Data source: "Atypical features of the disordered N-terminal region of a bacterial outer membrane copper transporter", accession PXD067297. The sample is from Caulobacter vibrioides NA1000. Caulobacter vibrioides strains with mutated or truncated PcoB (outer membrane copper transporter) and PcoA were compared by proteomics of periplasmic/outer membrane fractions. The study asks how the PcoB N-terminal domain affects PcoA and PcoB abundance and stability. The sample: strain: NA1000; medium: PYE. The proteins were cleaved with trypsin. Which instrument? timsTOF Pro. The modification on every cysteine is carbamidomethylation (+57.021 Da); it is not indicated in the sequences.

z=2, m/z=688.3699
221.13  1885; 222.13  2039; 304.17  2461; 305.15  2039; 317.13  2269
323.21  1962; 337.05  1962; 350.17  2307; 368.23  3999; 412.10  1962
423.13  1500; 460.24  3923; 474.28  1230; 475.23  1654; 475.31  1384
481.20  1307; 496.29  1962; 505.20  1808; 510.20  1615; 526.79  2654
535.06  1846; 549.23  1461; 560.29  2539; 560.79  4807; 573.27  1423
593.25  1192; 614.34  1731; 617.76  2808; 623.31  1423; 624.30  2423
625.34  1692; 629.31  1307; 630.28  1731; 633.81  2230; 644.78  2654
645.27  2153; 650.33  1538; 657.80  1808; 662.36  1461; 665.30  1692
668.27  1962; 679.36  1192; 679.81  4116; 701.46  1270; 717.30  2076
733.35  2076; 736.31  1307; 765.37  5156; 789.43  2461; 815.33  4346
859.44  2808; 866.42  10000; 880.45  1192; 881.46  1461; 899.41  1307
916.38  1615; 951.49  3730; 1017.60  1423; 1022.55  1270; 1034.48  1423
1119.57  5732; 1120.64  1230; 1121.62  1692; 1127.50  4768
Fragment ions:
  880.45 y8+
  951.49 y9+
  1119.57 y11+
  560.29 y11++
  496.29 b6+
  625.34 b7-H2O+
  679.36 prec-H2O++
Peptide: GAKPAAFSGDVVTR
Est. probability: 0.60